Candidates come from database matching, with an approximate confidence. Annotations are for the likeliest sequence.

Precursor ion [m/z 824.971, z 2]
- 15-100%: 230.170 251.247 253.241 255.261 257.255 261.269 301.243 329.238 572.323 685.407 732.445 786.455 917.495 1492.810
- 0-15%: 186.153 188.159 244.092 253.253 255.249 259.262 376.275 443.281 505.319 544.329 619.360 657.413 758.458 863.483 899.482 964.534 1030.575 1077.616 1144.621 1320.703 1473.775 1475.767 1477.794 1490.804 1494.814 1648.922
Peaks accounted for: y1 +K(tmt) (376.275), y2 +E (505.319), y3 +N (619.360), y4 +L (732.445), y5 +M (863.483), y6 +T (964.534), y7 +L (1077.616), y9 +NE (1320.703), b1 +(tmt)-V (329.238), b2 +N (443.281), b3 +E (572.323), b4 +L (685.407), b5 +T (786.455), b6 +M (917.495), b7 +L (1030.575), b8 +N (1144.621), b6-H2O (899.482), a1 (301.243), a3 (544.329), a4 (657.413), a5 (758.458), p (1648.922), whole tag (230.170)
Suggested sequence: (tmt)-VNELTMLNEK(tmt) (prob. 99%)
Bond coverage: 9 of 9
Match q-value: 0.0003
Organism: Mytilus galloprovincialis
Neutral mass: 1647.927 Da

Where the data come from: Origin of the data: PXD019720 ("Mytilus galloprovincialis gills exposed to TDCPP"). Material from Mytilus galloprovincialis was analysed. Sample details: run type: fraction series; material: gills; mixed conditions: control, solvent control (acetone) and TDCPP 10 µg/L at 7 and 28 days; extract: high pH reversed-phase peptide fraction; fraction: fraction 4. Digested with trypsin. Data were collected on LTQ Orbitrap Elite.